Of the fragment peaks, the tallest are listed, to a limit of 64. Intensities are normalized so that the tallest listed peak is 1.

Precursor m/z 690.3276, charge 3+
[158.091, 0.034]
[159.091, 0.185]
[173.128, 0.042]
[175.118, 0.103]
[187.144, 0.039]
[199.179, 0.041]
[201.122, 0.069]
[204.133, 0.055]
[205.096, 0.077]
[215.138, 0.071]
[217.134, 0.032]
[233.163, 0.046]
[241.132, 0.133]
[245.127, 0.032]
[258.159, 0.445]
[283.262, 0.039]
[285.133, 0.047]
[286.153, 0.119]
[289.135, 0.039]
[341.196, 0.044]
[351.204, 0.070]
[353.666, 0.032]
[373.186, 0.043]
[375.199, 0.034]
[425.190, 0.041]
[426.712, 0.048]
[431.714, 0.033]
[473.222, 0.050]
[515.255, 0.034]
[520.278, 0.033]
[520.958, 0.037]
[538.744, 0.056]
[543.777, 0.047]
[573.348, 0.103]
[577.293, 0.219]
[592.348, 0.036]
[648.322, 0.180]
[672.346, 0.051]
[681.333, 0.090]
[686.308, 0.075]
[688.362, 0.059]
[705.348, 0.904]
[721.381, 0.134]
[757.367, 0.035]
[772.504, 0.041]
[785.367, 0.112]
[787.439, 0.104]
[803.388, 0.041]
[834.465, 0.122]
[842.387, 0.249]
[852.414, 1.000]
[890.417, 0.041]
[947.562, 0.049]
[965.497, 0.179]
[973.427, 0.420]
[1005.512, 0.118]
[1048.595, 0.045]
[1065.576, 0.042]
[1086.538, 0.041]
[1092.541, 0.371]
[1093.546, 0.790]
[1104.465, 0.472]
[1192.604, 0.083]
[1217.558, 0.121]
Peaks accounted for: 158.091 [y1-NH3]; 159.091 [W immonium]; 175.118 [y1]; 205.096 [internal GF]; 425.190 [b3]; 426.712 [y8^2]; 577.293 [y5]; 648.322 [y6]; 686.308 [b6]; 705.348 [y7]; 757.367 [a7]; 785.367 [b7]; 842.387 [b8]; 852.414 [y8]; 965.497 [y9]; 973.427 [b9]; 1104.465 [b10]; 1217.558 [b11]
Suggested sequence: TWHGGFVGMMIFGASEVSR
Conf.: 0.99
Mods: none
Molecular formula: C93H137N25O25S2
Precursor neutral mass: 2067.961 Da

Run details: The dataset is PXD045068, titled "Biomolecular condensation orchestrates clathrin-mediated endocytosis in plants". Source species: Arabidopsis thaliana. Experimental condition: strain: PSB-D; material: cell suspension culture. Digested with trypsin. Which instrument? Q Exactive.